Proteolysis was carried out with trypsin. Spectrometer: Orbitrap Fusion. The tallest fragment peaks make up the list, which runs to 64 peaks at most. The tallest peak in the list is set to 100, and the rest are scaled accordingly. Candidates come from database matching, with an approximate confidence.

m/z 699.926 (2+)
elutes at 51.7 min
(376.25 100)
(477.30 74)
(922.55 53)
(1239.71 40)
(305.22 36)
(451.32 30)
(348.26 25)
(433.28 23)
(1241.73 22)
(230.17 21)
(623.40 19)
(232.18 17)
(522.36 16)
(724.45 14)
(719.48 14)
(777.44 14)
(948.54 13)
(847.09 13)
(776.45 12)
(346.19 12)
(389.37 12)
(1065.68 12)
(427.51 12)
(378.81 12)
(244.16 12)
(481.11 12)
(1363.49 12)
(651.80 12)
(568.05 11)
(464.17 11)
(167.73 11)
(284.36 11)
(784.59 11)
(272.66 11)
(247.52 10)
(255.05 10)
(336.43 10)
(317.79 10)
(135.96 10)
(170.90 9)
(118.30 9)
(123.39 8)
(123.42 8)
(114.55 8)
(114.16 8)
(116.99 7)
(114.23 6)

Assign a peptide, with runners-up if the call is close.
(tmtpro)-ATPTTTAK(tmtpro) 0.99

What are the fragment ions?
451.32 y1 | 522.36 y2 | 623.40 y3 | 724.45 y4 | 922.55 y6 | 376.25 b1 | 477.30 b2 | 776.45 b5 | 948.54 b7 | 348.26 a1 | 305.22 cleaved tag

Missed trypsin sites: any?
It has none.